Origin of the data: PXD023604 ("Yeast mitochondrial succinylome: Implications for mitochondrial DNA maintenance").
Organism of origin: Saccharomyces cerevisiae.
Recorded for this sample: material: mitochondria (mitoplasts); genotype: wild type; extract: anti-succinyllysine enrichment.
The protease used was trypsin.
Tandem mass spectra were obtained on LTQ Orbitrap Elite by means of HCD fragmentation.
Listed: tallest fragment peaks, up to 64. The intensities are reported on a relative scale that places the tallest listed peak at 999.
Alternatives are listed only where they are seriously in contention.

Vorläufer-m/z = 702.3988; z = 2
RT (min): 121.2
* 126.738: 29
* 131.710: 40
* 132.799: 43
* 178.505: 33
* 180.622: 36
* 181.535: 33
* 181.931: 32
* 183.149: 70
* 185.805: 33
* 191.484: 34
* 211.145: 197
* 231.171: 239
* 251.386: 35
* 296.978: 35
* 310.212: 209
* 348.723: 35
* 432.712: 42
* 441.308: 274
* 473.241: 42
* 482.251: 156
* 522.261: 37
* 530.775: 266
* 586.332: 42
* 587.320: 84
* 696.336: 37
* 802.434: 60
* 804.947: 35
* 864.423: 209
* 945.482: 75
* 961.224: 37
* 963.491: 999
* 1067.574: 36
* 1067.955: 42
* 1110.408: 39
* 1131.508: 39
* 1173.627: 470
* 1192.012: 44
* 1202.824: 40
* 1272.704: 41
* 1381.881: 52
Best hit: ELIHQNEVPLVL [0.80]; alternatively another sequence or form [0.20]
Neutral mass: 1402.783 Da
Labelled peaks: y2 at 231.17; y4 at 441.31; b7 at 864.42; b7²⁺ at 432.71; b8 at 963.49; b8²⁺ at 482.25; b9²⁺ at 530.78; b10 at 1173.63; b10²⁺ at 587.32; b11 at 1272.70; b8-H2O at 945.48; b8-H2O²⁺ at 473.24; b9-NH3²⁺ at 522.26; int(PL-CO) at 183.15; int(PL) at 211.15; int(VPL) at 310.21